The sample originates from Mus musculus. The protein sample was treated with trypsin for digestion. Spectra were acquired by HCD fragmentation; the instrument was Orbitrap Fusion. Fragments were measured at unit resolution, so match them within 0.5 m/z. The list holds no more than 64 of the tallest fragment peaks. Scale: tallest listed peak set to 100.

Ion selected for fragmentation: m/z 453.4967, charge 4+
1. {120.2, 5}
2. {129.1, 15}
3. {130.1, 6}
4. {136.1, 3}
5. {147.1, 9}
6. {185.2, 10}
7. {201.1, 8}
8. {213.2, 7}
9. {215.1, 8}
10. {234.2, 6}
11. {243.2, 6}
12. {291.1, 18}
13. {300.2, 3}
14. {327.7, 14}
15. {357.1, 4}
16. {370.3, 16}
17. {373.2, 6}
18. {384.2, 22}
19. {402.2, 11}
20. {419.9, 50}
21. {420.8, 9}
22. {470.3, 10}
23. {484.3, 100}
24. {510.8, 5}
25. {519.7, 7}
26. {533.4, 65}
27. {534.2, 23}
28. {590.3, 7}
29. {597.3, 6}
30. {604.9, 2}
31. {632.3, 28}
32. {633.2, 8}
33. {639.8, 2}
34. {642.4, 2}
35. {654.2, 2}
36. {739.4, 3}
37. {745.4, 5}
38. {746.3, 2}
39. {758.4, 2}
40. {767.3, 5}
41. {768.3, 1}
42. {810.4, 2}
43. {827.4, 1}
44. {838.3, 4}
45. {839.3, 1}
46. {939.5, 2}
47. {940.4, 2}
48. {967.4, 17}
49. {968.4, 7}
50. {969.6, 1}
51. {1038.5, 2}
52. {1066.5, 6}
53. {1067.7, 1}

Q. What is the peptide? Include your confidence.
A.
#1 SRTHDGLAEVLVLEGSK [firm, 99%]

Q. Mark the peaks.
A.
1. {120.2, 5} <none>
2. {129.1, 15} <y1-H2O>
3. {130.1, 6} <none>
4. {136.1, 3} <none>
5. {147.1, 9} <y1>
6. {185.2, 10} <none>
7. {201.1, 8} <none>
8. {213.2, 7} <none>
9. {215.1, 8} <none>
10. {234.2, 6} <y2>
11. {243.2, 6} <none>
12. {291.1, 18} <y3>
13. {300.2, 3} <none>
14. {327.7, 14} <b6++>
15. {357.1, 4} <none>
16. {370.3, 16} <none>
17. {373.2, 6} <y7++>
18. {384.2, 22} <b7++>
19. {402.2, 11} <y4-H2O>
20. {419.9, 50} <b8++>
21. {420.8, 9} <none>
22. {470.3, 10} <none>
23. {484.3, 100} <b9++>
24. {510.8, 5} <none>
25. {519.7, 7} <none>
26. {533.4, 65} <y5>
27. {534.2, 23} <y5 isotope>
28. {590.3, 7} <b11++>
29. {597.3, 6} <b5>
30. {604.9, 2} <none>
31. {632.3, 28} <y6>
32. {633.2, 8} <y6 isotope>
33. {639.8, 2} <b12++>
34. {642.4, 2} <none>
35. {654.2, 2} <b6>
36. {739.4, 3} <a7>
37. {745.4, 5} <y7>
38. {746.3, 2} <y7 isotope>
39. {758.4, 2} <none>
40. {767.3, 5} <b7>
41. {768.3, 1} <b7 isotope>
42. {810.4, 2} <none>
43. {827.4, 1} <none>
44. {838.3, 4} <b8>
45. {839.3, 1} <b8 isotope>
46. {939.5, 2} <none>
47. {940.4, 2} <none>
48. {967.4, 17} <b9>
49. {968.4, 7} <b9 isotope>
50. {969.6, 1} <none>
51. {1038.5, 2} <none>
52. {1066.5, 6} <b10>
53. {1067.7, 1} <none>